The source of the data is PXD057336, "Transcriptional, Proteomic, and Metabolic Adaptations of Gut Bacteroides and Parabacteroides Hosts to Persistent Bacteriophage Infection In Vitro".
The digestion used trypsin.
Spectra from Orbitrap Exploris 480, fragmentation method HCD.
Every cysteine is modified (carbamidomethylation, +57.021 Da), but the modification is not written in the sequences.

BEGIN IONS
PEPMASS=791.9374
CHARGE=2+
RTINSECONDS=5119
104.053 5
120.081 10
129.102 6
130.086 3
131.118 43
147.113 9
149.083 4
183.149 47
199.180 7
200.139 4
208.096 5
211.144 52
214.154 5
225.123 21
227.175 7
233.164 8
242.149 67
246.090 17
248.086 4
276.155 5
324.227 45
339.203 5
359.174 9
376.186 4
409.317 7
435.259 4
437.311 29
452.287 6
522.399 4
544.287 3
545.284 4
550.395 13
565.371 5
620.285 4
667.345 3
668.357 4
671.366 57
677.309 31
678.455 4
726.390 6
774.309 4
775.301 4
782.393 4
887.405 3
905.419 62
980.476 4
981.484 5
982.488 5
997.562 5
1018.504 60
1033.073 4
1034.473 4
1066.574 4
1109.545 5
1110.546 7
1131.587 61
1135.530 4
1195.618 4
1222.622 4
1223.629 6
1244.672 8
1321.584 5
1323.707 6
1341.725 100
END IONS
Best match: LQPIILLN[Deamidated]GTNEEK (confidence 0.99)
Modifications: deamidation on N8
Formula: C70H119N17O24
Monoisotopic mass: 1581.8614 Da
Error: -0.7 ppm
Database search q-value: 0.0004
Protein: Histidine--tRNA ligase (hisS, A0A6N2VE59)
Residues: 236-249
Protein's organism: Bacteroides intestinalis
Peak labels:
147.113	y1
276.155	y2
620.285	y5
677.309	y6
905.419	y8
1018.504	y9
1131.587	y10
1244.672	y11
1341.725	y12
671.366	y12^2+
242.149	b2
339.203	b3
452.287	b4
565.371	b5
678.455	b6
129.102	y1-H2O
130.086	y1-NH3
887.405	y8-H2O
1323.707	y12-H2O
726.390	y13-H2O^2+
225.123	b2-NH3
435.259	b4-NH3
214.154	a2
183.149	int. PI-CO
199.180	int. II-CO
211.144	int. PI
227.175	int. II
324.227	int. PII
437.311	int. PIIL
550.395	int. PIILL